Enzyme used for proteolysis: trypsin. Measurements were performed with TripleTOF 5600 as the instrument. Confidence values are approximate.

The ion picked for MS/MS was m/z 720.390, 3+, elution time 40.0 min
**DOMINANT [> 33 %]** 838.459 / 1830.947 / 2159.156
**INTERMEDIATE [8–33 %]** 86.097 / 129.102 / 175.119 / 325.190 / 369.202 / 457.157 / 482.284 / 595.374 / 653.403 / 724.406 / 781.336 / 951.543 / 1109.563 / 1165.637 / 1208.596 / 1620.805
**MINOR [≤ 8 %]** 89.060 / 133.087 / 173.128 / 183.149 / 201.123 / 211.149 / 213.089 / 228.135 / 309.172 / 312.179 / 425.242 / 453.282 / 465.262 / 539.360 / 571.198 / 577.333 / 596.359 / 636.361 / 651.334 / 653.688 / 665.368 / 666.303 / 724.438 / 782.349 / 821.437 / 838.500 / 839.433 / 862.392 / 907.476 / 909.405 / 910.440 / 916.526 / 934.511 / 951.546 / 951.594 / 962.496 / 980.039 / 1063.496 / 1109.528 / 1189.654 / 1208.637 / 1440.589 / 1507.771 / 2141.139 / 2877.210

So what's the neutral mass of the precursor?
A neutral mass of 2158.148 Da follows from (m/z − 1.00728) × 3.

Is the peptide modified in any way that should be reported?
Nope.

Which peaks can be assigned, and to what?
y1 +R 175.119 | y2 +H 312.179 | y3 +G 369.202 | y4 +L 482.284 | y5 +I 595.374 | y6 +E 724.406 | y7 +N 838.459 | y8 +I 951.543 | y10 +DV 1165.637 | y14 1620.805 | y16 +PI 1830.947 | y17^2 +K 980.039 | y17^3 653.688 | b2 +SI 201.123 | b5 +KPI 539.360 | b6 +N 653.403 | b10 1109.563 | b11 +V 1208.596 | b15^2 839.433 | y4-17 465.262 | y7-17 821.437 | y8-17 934.511 | y16-17^2 907.476 | b6-17 636.361 | a2 173.128 | precursor 2159.156 | internal PI-28 183.149 | internal PI 211.149 | internal PD 213.089 | internal IN 228.135 | internal PIN 325.190 | internal KPIN 453.282 | internal PDED 457.157 | immonium L/I 86.097

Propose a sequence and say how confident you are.
SIKPINPDEDVINEILGHR
Confidence in the match: 99%